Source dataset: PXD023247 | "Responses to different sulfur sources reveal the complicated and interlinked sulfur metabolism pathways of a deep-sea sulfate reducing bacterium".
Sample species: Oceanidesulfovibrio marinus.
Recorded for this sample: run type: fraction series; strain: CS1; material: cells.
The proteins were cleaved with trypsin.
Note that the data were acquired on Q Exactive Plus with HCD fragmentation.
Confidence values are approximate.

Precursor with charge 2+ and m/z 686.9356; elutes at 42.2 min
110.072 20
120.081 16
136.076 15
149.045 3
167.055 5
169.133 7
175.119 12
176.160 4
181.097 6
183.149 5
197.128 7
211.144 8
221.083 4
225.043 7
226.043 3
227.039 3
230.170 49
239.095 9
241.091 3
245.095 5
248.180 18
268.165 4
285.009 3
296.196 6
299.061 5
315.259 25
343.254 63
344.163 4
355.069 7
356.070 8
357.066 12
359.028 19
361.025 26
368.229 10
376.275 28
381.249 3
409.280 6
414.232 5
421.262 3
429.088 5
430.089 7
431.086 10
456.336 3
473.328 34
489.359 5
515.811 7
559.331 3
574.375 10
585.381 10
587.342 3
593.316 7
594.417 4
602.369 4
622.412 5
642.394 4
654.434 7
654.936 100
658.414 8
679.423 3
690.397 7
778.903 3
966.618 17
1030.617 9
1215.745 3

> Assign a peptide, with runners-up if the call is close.
[TMT6plex]-LPM[Oxidation]VLTPK[TMT6plex]
Probability correct: 98%

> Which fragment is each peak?
m/z 230.170: whole tag
m/z 315.259: a1
m/z 343.254: b1
m/z 344.163: internal-PM[Oxidation]V
m/z 376.275: y1
m/z 473.328: y2
m/z 515.811: y7 2+
m/z 574.375: y3
m/z 587.342: b3
m/z 622.412: b4-CH4SO
m/z 654.936: precursor-CH4SO 2+
m/z 966.618: y7-CH4SO
m/z 1030.617: y7

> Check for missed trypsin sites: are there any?
No missed sites.

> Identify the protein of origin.
Sulfotransferase family protein (E8L03_10145, A0ABX6NGU7), residues 227 to 234; it is shared, with other genes numbering 1.

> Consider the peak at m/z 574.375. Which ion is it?
The annotation at m/z 574.375 is y3, which stands for the last 3 residues (TPK), charge 1+.